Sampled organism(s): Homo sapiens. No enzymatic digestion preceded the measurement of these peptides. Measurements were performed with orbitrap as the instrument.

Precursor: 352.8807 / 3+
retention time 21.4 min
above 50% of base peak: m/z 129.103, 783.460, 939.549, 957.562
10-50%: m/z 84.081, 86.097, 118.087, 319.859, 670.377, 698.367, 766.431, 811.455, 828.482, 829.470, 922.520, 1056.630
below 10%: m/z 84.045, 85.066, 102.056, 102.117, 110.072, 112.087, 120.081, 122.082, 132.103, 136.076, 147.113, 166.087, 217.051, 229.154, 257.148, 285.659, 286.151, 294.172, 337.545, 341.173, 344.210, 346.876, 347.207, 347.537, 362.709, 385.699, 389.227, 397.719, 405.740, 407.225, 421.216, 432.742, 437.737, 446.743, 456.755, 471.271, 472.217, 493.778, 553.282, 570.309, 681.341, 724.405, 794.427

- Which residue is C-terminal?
  That is valine (V).

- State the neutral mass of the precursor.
  Evaluating 3 × (m/z − 1.00728) gives 1055.620 Da.

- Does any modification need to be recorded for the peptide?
  No, nothing to report.

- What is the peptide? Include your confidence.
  {"REARGQLKV": "confident"}

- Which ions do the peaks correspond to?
  84.045	imm E-18
84.081	imm K-17
86.097	imm L/I
102.056	imm E
112.087	imm R-17
118.087	y1
229.154	y2-17
257.148	b4^2
285.659	b5^2
286.151	b2
341.173	b6-17^2
346.876	p-18^3
347.207	p-17^3
397.719	b7-17^2
553.282	b5-17
570.309	b5
670.377	a6
681.341	b6-17
698.367	b6
783.460	a7
794.427	b7-17
811.455	b7
922.520	b8-17
939.549	b8
1056.630	p